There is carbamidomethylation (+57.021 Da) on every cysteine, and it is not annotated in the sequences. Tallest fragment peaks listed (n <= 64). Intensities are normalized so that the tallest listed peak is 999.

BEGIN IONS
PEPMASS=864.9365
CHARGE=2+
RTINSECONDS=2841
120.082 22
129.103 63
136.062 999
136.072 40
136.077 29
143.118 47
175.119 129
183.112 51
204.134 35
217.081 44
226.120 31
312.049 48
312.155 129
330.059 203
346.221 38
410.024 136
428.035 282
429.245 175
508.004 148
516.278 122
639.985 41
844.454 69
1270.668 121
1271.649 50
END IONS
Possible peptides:
* LSEEPSELSQLSPQGK	good
Elemental formula: C73H121N19O29
Error: +0.4 ppm
Intensity explained: 25%
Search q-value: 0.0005
Source protein: AAA family ATPase (FME62_01255, A0AA43PNQ0)
Organism: Klebsiella pneumoniae
Observed mass: 1727.858 Da
What each peak is:
y4 429.245
b3-H2O 312.155
y5 516.278
y12 1270.668
y8 844.454
y1-H2O 129.103
b2-H2O 183.112
y2 204.134

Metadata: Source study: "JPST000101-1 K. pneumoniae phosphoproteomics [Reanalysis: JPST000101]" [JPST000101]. Sampled organism(s): Klebsiella pneumoniae. Experimental condition: extract: phosphopeptide enrichment. Digest: trypsin. The instrument in this experiment was TripleTOF 5600.